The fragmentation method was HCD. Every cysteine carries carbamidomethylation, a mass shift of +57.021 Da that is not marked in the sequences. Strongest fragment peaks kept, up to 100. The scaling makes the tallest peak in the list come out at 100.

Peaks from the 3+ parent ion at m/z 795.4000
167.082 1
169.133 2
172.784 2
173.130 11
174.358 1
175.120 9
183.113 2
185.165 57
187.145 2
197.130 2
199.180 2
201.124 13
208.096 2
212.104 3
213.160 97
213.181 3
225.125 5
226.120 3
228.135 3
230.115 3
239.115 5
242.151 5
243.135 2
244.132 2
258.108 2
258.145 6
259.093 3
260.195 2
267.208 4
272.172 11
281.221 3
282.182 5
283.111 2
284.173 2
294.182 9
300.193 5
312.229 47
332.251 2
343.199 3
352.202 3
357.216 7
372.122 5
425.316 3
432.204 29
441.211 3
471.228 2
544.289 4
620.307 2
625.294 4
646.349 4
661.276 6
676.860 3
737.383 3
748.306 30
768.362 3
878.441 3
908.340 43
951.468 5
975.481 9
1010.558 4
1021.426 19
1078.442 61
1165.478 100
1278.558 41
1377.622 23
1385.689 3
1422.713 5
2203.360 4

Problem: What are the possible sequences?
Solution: {"ADAYFVKVIVLSGLCSNDCPR": "99%"}

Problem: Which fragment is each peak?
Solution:
* 173.13 = internal LS-CO
* 175.12 = y1
* 183.11 = internal LS-H2O
* 185.17 = internal VI-CO
* 201.12 = internal LS
* 208.10 = y3-NH3 2+
* 213.16 = internal VI
* 230.12 = a3
* 258.11 = b3
* 258.15 = internal LSG
* 272.17 = y2
* 282.18 = internal VLS-H2O
* 300.19 = internal VLS
* 312.23 = internal VIV
* 357.22 = internal VLSG
* 425.32 = internal VIVL
* 432.20 = y3
* 661.28 = y5
* 748.31 = y6
* 908.34 = y7
* 1021.43 = y8
* 1078.44 = y9
* 1165.48 = y10
* 1278.56 = y11
* 1377.62 = y12